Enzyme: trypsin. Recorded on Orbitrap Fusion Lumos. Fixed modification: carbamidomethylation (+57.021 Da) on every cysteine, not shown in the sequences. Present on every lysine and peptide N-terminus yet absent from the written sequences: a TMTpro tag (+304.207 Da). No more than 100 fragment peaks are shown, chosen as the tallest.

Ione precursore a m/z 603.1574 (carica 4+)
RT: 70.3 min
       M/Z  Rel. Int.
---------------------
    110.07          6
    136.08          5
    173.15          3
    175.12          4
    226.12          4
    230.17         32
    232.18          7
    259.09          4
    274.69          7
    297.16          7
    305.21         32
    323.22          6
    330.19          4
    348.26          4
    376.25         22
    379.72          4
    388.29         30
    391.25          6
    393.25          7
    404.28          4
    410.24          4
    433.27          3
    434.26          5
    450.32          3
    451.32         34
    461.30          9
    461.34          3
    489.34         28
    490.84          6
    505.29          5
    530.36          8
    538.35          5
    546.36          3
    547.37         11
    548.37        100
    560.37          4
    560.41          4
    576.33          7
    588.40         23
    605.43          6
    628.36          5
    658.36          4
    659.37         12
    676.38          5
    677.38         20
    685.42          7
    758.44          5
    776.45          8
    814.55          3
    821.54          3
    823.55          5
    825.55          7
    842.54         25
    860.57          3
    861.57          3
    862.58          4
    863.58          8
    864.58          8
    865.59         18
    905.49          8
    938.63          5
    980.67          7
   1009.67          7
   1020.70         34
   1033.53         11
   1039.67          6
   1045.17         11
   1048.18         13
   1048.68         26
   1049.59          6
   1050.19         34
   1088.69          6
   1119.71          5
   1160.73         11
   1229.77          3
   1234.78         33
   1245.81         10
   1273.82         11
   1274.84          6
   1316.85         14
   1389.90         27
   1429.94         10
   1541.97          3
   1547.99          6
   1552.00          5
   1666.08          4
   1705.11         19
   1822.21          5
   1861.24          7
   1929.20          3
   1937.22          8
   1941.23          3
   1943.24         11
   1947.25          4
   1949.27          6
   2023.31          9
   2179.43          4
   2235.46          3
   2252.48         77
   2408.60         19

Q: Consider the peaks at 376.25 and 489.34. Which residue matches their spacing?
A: The spacing comes out at 113.09. That corresponds to leucine or isoleucine (L/I), residue mass 113.08.

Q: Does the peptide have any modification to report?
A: The answer is no.

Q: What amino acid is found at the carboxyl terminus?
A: Residue: lysine (K).

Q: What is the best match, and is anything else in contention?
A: ALVKPQAIKPK (near certain)

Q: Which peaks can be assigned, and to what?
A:
mz,ion
451.32,y1
548.37,y2
274.69,y2++
980.67,y3
490.84,y3++
1389.90,y7
1822.21,y8
376.25,b1
489.34,b2
588.40,b3
1020.70,b4
1245.81,b6
1316.85,b7
1429.94,b8
530.36,y2-H2O
348.26,a1
461.34,a2
560.41,a3
297.16,int PQA
410.24,int PQAI
842.54,int PQAIK
305.21,intact tag
Further peaks fit a co-eluting peptide: EAATVEELNPK, charge 3, m/z 603.68; its peaks: b2 505.29, b3 576.33, b4 677.38, b5 776.45, b6 905.49